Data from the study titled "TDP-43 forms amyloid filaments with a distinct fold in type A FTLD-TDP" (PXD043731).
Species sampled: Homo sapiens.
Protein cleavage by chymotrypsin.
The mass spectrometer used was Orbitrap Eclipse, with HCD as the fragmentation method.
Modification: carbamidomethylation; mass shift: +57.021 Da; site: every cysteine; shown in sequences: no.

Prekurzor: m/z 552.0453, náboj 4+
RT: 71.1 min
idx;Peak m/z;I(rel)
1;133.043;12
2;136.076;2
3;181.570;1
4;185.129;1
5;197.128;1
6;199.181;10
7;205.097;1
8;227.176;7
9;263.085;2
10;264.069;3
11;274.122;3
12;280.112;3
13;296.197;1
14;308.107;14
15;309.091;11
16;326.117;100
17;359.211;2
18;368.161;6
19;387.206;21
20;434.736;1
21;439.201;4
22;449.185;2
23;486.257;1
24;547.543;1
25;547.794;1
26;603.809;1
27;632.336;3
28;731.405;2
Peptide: QLEIRAPTADEIHVTVGEAR
Certainty: about even, 60%
Alternative assignments: CIDLIERPANPPGVLALLDE, less likely, 10%
Ions assigned for the leading candidate: y8^2 at 434.736 | prec-H2O^4 at 547.543 | prec-NH3^4 at 547.794 | b11-H2O^2 at 603.809 | y6 at 632.336 | y7 at 731.405